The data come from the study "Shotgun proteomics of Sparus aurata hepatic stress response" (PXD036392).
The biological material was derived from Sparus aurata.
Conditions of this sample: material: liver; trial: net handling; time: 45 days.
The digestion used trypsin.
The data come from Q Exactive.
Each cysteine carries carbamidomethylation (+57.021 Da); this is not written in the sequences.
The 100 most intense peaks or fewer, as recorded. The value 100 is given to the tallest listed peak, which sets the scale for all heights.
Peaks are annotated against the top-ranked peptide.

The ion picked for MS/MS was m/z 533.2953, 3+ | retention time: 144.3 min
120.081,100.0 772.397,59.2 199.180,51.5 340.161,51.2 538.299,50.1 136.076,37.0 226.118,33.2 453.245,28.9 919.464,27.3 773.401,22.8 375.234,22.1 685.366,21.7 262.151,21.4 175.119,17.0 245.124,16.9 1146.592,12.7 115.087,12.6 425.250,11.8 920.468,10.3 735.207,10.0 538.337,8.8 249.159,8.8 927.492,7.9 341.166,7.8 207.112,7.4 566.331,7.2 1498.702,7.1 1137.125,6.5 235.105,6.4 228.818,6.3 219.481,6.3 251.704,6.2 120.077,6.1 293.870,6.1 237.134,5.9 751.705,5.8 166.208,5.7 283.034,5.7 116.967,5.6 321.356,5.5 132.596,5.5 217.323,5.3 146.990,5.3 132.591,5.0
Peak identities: y1 +R = 175.119; y2 +S = 262.151; y3 +I = 375.234; y4 +Y = 538.299; y5 +F = 685.366; y6 +S = 772.397; y7 +F = 919.464; y9 +NI = 1146.592; b5 = 566.331; y2-NH3 = 245.124; a2 = 199.180; a5 = 538.337; internal PQ = 226.118; internal PQN = 340.161; internal LPQN = 453.245; immonium F = 120.081; immonium Y = 136.076; internal PQN iso1 = 341.166; y6 iso1 = 773.401; y7 iso1 = 920.468
Putative peptide: LLPQNIFSFYISR, probability 99%
Chemical formula: C77H116N18O19; Mass error: -1.5 ppm; Intensity explained: 79%; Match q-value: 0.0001; Species: Sparus aurata; Measured neutral mass: 1596.864 Da